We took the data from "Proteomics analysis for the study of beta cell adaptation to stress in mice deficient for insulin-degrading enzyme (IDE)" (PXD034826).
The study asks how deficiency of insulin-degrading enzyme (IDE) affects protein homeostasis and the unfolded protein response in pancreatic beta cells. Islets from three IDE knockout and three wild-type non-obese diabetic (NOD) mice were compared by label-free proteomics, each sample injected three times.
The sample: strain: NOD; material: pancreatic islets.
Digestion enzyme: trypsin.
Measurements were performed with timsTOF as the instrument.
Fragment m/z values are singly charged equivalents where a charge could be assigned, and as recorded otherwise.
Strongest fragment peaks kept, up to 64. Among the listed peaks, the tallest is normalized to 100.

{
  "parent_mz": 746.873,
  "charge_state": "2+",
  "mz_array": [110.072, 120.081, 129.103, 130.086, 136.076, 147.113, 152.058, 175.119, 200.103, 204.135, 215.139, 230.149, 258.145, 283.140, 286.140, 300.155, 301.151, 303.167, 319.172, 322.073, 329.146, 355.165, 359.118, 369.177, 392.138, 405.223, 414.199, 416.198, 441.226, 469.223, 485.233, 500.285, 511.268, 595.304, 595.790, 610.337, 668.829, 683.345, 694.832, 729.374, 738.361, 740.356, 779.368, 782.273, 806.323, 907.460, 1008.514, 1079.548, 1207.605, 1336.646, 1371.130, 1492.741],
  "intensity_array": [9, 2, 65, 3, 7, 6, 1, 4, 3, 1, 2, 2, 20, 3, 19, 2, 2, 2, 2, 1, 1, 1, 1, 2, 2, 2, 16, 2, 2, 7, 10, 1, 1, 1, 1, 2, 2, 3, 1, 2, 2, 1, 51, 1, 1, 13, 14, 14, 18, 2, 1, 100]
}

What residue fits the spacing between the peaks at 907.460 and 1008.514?
The residue mass of threonine (T) is 101.048, which matches the gap of 101.054.

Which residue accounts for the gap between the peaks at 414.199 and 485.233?
The spacing comes out at 71.034. That corresponds to alanine (A), residue mass 71.037.

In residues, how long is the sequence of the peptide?
The peptide has 13 residues.

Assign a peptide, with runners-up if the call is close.
  (+57.02)-VEQATKPSFESGR | 85%

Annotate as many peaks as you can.
120.081 (imm. F), 129.103 (a1), 175.119 (y1), 200.103 (QA internal), 230.149 (TK internal), 258.145 (a2), 283.140 (QAT-H2O internal), 286.140 (b2), 301.151 (QAT internal), 319.172 (y3), 329.146 (EQA internal), 414.199 (b3), 441.226 (b8-NH3(2+)), 485.233 (b4), 595.304 (y11-H2O(2+)), 595.790 (y11-NH3(2+)), 668.829 (y12(2+)), 738.361 (precursor-NH3(2+)), 779.368 (y7), 907.460 (y8), 1008.514 (y9), 1079.548 (y10), 1207.605 (y11), 1336.646 (y12), 1492.741 (precursor)

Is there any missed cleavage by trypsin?
No.

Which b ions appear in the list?
b2, b3 and b4.

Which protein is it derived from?
RNA-binding motif protein, X chromosome (Rbmx, Q9WV02), residues 81 to 93 (other genes whose proteins hold it: 2).